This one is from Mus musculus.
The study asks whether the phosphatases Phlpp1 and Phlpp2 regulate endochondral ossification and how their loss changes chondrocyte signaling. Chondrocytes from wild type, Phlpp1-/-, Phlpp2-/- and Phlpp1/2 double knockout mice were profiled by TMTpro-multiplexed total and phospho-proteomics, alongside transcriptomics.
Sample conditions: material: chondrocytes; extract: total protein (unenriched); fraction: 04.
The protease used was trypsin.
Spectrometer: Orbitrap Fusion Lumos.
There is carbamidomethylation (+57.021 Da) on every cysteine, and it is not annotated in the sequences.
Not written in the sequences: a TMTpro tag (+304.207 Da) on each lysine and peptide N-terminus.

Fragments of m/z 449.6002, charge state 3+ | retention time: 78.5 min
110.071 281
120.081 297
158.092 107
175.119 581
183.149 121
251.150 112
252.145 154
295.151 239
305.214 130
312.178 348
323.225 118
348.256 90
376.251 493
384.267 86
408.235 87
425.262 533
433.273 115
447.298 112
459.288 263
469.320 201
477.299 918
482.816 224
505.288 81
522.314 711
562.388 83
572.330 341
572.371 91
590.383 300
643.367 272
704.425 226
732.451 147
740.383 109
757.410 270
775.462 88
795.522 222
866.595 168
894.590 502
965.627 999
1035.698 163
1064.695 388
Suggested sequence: ATLNAFLHR (0.99)
Modifications: only the fixed ones
Chemical formula: C55[13C]7H100N16[15N]2O15
Intensity explained: 58%
Backbone bonds with an ion: 8 of 8
Measured neutral mass: 1345.779 Da
Order not fixed by the main ion series: none
Assigned peaks:
110.071 → imm(H)
120.081 → imm(F)
158.092 → y1-17
175.119 → y1
251.150 → internal-LH
295.151 → y2-17
305.214 → tag ion
312.178 → y2
348.256 → a1
376.251 → b1
408.235 → y3-17
425.262 → y3
459.288 → b2-18
477.299 → b2
562.388 → a3
572.330 → y4
572.371 → b3-18
590.383 → b3
643.367 → y5
704.425 → b4
740.383 → y6-17
757.410 → y6
775.462 → b5